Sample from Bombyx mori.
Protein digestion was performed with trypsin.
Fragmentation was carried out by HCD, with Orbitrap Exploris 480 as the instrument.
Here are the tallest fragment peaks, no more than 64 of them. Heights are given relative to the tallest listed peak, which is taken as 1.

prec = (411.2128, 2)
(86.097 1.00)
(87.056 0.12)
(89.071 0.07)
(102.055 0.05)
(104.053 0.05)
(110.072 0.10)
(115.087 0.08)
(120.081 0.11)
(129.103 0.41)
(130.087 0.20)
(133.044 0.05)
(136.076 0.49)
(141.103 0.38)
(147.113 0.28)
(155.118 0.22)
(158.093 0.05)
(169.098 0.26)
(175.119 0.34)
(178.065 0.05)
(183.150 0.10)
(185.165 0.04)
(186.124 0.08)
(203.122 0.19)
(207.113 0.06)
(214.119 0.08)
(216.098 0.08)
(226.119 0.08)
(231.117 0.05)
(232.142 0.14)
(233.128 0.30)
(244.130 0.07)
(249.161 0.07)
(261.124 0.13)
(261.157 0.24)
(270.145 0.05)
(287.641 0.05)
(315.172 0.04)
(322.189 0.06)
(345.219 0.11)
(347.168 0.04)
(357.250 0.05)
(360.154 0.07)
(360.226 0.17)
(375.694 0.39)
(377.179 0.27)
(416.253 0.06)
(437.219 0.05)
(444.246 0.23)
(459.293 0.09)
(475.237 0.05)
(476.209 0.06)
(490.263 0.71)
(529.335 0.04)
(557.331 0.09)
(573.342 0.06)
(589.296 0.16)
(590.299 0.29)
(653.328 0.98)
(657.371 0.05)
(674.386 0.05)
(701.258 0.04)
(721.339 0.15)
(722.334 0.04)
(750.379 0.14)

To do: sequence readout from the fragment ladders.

With a charge of 2+, the precursor at m/z 411.2128 amounts to 820.411 Da as a neutral molecule.

The y ladder begins at 19.018 (water plus a proton) and is read from the C-terminus:
y1 175.119: +156.101 = R
y3 377.179: +202.060 = perhaps A + M, or D + S (order unknown)
y4 490.263: +113.084 = L/I
y5 653.328: +163.065 = Y
y6 750.379: +97.051 = P
Last y ion to MH+: 71.04 = A

Sequence with mass gaps: APYL[202.060 Da]R. I and L are not distinguished.

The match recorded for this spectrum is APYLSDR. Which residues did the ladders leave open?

Gap 202.060 -> SD (202.059)
The peptide's calculated mass is 820.408 Da.

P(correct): 0.99
Peak labels: 86.097: Imm-L/I; 136.076: Imm-Y; 141.103: a2; 158.093: y1-NH3; 169.098: b2; 175.119: y1; 233.128: internal PY-CO; 261.124: internal PY; 360.154: y3-NH3; 375.694: y6 2+; 377.179: y3; 490.263: y4; 653.328: y5; 750.379: y6
Looks chimeric with: KSEVITNVVNK [z=3] - 147.113: y1; 261.157: y2; 360.226: y3; 444.246: b4; 459.293: y4; 557.331: b5; 674.386: y6